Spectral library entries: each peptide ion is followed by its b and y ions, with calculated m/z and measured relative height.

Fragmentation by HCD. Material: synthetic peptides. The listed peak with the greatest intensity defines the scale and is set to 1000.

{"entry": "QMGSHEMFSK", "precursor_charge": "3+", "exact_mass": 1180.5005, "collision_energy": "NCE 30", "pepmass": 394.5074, "productMz": [147.11, 234.14, 381.21, 389.68, 433.20, 461.71, 512.25, 527.23, 641.30, 778.36, 922.41], "abundance": [626, 722, 368, 922, 204, 1000, 322, 122, 501, 120, 69], "assignment": ["y1", "y2", "y3", "y6++", "y7++", "y8++", "y4", "y9++", "y5", "y6", "y8"]}

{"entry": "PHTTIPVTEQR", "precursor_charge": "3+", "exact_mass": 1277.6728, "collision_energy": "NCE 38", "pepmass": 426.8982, "productMz": [175.12, 235.12, 303.18, 336.17, 365.20, 432.22, 437.21, 533.27, 550.30, 632.34, 729.39], "abundance": [249, 656, 469, 106, 31, 157, 205, 1000, 269, 365, 293], "assignment": ["y1", "b2", "y2", "b3", "y6++", "y3", "b4", "y4", "b5", "y5", "y6"]}

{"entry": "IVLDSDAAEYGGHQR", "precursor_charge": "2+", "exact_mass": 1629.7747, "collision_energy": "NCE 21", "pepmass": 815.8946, "productMz": [175.12, 213.16, 303.18, 326.24, 528.30, 554.28, 595.76, 643.33, 653.28, 709.82, 717.34, 759.35, 785.40, 846.39, 914.45, 917.42, 988.46, 1077.51, 1103.49, 1190.52, 1305.55, 1328.61, 1418.63], "abundance": [73, 332, 108, 68, 76, 259, 101, 106, 169, 1000, 334, 154, 162, 326, 110, 285, 183, 103, 189, 150, 254, 140, 189], "assignment": ["y1", "b2", "y2", "b3", "b5", "y5", "y11++", "b6", "y12++", "y13++", "y6", "y14++", "b8", "y7", "b9", "y8", "y9", "b10", "y10", "y11", "y12", "b13", "y13"]}

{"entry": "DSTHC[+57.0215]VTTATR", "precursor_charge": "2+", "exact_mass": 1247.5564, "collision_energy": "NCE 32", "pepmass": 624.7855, "productMz": [175.12, 203.07, 276.17, 304.11, 347.20, 404.70, 441.17, 448.25, 473.23, 523.76, 549.30, 567.27, 601.20, 648.37, 700.27, 801.32, 808.40, 902.37, 945.46, 973.40, 1046.50, 1074.45], "abundance": [86, 29, 29, 6, 49, 8, 166, 86, 767, 217, 318, 178, 123, 424, 61, 19, 1000, 7, 223, 8, 27, 6], "assignment": ["y1", "b2", "y2", "b3", "y3", "y7++", "b4", "y4", "y8++", "y9++", "y5", "y10++", "b5", "y6", "b6", "b7", "y7", "b8", "y8", "b9", "y9", "b10"]}

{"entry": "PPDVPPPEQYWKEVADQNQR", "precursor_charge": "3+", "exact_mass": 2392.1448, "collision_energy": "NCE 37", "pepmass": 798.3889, "productMz": [175.12, 195.11, 303.18, 310.14, 409.21, 415.71, 417.22, 506.26, 544.28, 545.28, 603.31, 637.32, 660.31, 731.34, 782.88, 829.41, 830.41, 895.93, 944.45, 957.47, 959.45, 992.98, 1042.51, 1087.55, 1120.53, 1273.63, 1306.61, 1436.69, 1564.75, 1693.79, 1790.85, 1887.90], "abundance": [175, 143, 66, 1000, 567, 28, 67, 228, 61, 998, 55, 22, 271, 583, 64, 211, 652, 226, 984, 238, 946, 430, 31, 617, 145, 292, 51, 149, 54, 22, 94, 41], "assignment": ["y1", "b2", "y2", "b3", "b4", "y7++", "y3", "b5", "y9++", "y4", "b6", "y10++", "y5", "y6", "y12++", "b8", "y7", "y14++", "y15++", "b9", "y8", "y16++", "y17++", "y9", "b10", "y10", "b11", "y11", "y12", "y13", "y14", "y15"]}

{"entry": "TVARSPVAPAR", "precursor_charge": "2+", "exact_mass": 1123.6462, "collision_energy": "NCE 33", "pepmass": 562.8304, "productMz": [175.12, 201.12, 272.16, 343.21, 414.25, 427.25, 428.26, 440.26, 462.77, 512.31, 515.29, 610.37, 697.40, 711.41, 782.45, 950.54], "abundance": [1000, 359, 47, 206, 121, 47, 295, 55, 111, 61, 123, 611, 647, 186, 725, 482], "assignment": ["y1", "b2", "b3", "y3", "y4", "y8++", "b4", "b9++", "y9++", "y10++", "b5", "y6", "y7", "b7", "b8", "b10"]}

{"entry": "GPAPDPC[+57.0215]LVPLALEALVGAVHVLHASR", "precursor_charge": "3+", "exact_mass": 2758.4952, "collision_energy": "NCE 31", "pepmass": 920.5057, "productMz": [155.08, 175.12, 226.12, 262.15, 323.17, 333.19, 410.23, 438.20, 459.77, 470.25, 495.29, 523.80, 573.33, 583.33, 629.87, 665.39, 695.28, 729.91, 786.45, 808.37, 819.46, 821.97, 878.52, 907.43, 918.53, 927.04, 976.58, 989.56, 1033.12, 1039.56, 1046.59, 1089.09, 1113.13, 1117.57, 1145.64, 1145.65, 1161.66, 1188.61, 1219.17, 1258.74, 1267.70, 1303.22, 1329.78, 1430.73, 1458.82, 1501.77, 1571.90], "abundance": [264, 45, 423, 45, 32, 100, 105, 429, 49, 440, 27, 166, 87, 166, 51, 46, 31, 45, 27, 31, 280, 29, 29, 264, 172, 1000, 213, 86, 112, 34, 529, 26, 45, 54, 236, 236, 473, 102, 39, 85, 148, 41, 63, 25, 62, 38, 41], "assignment": ["b2", "y1", "b3", "y2", "b4", "y3", "y7++", "b5", "y8++", "y4", "y9++", "y10++", "y11++", "y5", "y12++", "y13++", "b7", "y14++", "y15++", "b8", "y7", "y16++", "y17++", "b9", "y8", "y18++", "y19++", "y9", "y20++", "b21++", "y10", "b22++", "y21++", "b11", "b23++", "y11", "y22++", "b12", "y23++", "y12", "y24++", "y25++", "y13", "b14", "y14", "b15", "y15"]}

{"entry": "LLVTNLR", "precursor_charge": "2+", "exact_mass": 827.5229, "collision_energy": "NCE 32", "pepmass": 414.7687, "productMz": [175.12, 227.18, 288.20, 326.24, 402.25, 503.29, 602.36, 715.45], "abundance": [130, 192, 28, 4, 60, 396, 1000, 232], "assignment": ["y1", "b2", "y2", "b3", "y3", "y4", "y5", "y6"]}

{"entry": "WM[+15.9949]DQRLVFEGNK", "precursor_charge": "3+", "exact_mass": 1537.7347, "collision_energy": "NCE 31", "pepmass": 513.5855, "productMz": [147.11, 261.16, 297.65, 318.18, 334.12, 367.16, 423.70, 447.22, 449.15, 473.23, 481.77, 545.80, 594.29, 603.32, 611.29, 639.80, 676.84, 693.36, 696.82, 733.31, 806.44, 846.39, 945.46, 1092.53], "abundance": [187, 66, 25, 228, 40, 51, 63, 125, 81, 56, 44, 1000, 358, 605, 11, 16, 992, 80, 24, 11, 33, 22, 94, 38], "assignment": ["y1", "y2", "y5++", "y3", "b2", "b5++", "b6++", "y4", "b3", "b7++", "y8++", "y9++", "y5", "y10++", "b9++", "b10++", "y11++", "y6", "b11++", "b5", "y7", "b6", "b7", "b8"]}

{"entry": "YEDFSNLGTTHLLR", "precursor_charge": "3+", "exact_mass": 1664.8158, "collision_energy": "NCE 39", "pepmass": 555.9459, "productMz": [175.12, 269.68, 288.20, 293.11, 320.20, 399.24, 401.29, 408.14, 455.78, 538.35, 556.31, 639.39, 740.44, 797.46, 910.55, 1024.59, 1111.62], "abundance": [268, 57, 153, 172, 24, 81, 169, 97, 47, 216, 39, 222, 192, 1000, 252, 152, 159], "assignment": ["y1", "y4++", "y2", "b2", "y5++", "y7++", "y3", "b3", "y8++", "y4", "y10++", "y5", "y6", "y7", "y8", "y9", "y10"]}

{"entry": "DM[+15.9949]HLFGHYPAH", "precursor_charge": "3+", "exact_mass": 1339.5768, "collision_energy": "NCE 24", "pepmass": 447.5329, "productMz": [156.08, 227.11, 263.07, 312.65, 324.17, 341.16, 400.13, 414.69, 427.68, 471.24, 487.23, 509.22, 513.21, 539.76, 593.26, 681.31, 717.30, 828.38, 854.36, 1017.42], "abundance": [1000, 36, 101, 138, 404, 89, 80, 252, 275, 253, 368, 198, 66, 690, 184, 58, 65, 63, 61, 25], "assignment": ["y1", "y2", "b2", "y5++", "y3", "y6++", "b3", "y7++", "b7++", "y8++", "y4", "b8++", "b4", "y9++", "b10++", "y6", "b6", "y7", "b7", "b8"]}

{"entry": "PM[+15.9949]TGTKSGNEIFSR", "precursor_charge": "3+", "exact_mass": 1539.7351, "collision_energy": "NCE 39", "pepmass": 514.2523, "productMz": [175.12, 245.10, 262.15, 326.18, 346.14, 388.68, 403.16, 409.22, 504.21, 519.27, 522.30, 569.80, 598.31, 648.83, 651.35, 722.35, 765.39, 776.36, 822.41, 909.44, 1037.54, 1138.59, 1195.61], "abundance": [379, 398, 274, 23, 65, 51, 29, 873, 68, 199, 614, 77, 112, 255, 340, 131, 145, 46, 531, 1000, 129, 52, 85], "assignment": ["y1", "b2", "y2", "y5++", "b3", "b8++", "b4", "y3", "b5", "y9++", "y4", "y10++", "y11++", "y12++", "y5", "y13++", "y6", "b8", "y7", "y8", "y9", "y10", "y11"]}

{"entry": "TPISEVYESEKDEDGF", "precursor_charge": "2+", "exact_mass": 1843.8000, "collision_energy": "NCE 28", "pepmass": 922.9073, "productMz": [166.09, 199.11, 223.11, 312.19, 338.13, 399.22, 467.18, 528.27, 582.20, 627.33, 689.82, 710.30, 754.34, 790.40, 811.86, 823.86, 839.34, 840.37, 872.38, 919.44, 926.37, 1006.47, 1055.42, 1135.52, 1218.48, 1263.61, 1317.55, 1378.64, 1446.59, 1507.68, 1533.62, 1622.71, 1646.71], "abundance": [157, 598, 131, 634, 82, 366, 32, 643, 47, 644, 126, 370, 185, 167, 461, 25, 183, 146, 315, 184, 621, 47, 436, 67, 1000, 24, 395, 66, 197, 72, 551, 29, 112], "assignment": ["y1", "b2", "y2", "b3", "y3", "b4", "y4", "b5", "y5", "b6", "b12++", "y6", "b13++", "b7", "b14++", "y14++", "y7", "b15++", "y15++", "b8", "y8", "b9", "y9", "b10", "y10", "b11", "y11", "b12", "y12", "b13", "y13", "b14", "y14"]}